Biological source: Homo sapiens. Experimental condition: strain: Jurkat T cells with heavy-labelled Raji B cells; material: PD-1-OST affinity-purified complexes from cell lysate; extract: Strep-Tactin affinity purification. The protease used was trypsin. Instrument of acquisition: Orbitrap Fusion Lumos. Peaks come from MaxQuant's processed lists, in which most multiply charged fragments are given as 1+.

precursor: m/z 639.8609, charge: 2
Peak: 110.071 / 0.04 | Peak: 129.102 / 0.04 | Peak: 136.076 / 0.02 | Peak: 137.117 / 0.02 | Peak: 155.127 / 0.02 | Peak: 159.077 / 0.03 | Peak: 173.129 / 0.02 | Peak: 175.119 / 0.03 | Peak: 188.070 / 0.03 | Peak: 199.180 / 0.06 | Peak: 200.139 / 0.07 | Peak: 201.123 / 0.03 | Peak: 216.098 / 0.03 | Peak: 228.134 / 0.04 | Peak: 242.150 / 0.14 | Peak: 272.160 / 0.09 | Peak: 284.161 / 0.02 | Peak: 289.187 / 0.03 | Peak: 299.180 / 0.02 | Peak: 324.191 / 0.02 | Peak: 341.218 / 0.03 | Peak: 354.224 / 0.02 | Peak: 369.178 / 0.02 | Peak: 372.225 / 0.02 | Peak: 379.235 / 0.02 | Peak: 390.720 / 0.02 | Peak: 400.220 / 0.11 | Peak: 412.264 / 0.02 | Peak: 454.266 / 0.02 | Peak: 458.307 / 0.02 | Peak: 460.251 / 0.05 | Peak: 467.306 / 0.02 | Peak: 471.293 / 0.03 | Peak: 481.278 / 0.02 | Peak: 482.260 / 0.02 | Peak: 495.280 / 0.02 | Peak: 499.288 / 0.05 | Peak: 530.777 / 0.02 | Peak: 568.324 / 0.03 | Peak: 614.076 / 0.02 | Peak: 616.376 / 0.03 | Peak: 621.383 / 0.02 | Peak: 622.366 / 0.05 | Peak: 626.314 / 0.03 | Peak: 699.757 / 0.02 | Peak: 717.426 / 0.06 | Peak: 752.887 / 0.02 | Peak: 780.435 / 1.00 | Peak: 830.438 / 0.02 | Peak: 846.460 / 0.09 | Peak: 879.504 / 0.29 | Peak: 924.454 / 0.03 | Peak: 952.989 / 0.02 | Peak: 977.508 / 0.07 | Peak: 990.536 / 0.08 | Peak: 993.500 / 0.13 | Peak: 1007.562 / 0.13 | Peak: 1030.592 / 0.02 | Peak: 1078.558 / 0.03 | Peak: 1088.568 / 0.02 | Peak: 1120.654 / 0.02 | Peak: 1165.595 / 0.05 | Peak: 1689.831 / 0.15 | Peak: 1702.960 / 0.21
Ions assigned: 155.127 (y1); 354.224 (y3); 467.306 (y4); 780.435 (y7); 390.720 (y7²⁺); 879.504 (y8); 1007.562 (y9); 1120.654 (y10); 159.077 (b2); 272.160 (b3); 400.220 (b4); 499.288 (b5); 137.117 (y1-H2O); 990.536 (y9-NH3); 495.280 (y9-H2O²⁺); 481.278 (b5-H2O); 482.260 (b5-NH3); 372.225 (a4); 471.293 (a5); 200.139 (int QV-CO); 228.134 (int QV); 242.150 (int IQ); 341.218 (int IQV); 626.314 (int PTDLAQ)
Peptide call: SAIQVPTDLAQK(+8) (confidence 0.99)
Modifications: a heavy SILAC label on K12 | Calculated mass: 1277.7071 Da | Intensity explained: 58% | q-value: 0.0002 | Protein match: Ras-related protein Rab-33B (RAB33B, Q9H082) | Location: 154-165 | Species: Homo sapiens | Measured neutral mass: 1277.707 Da | Order not shown by the fragments: S1-A2, P6-D8, A10-Q11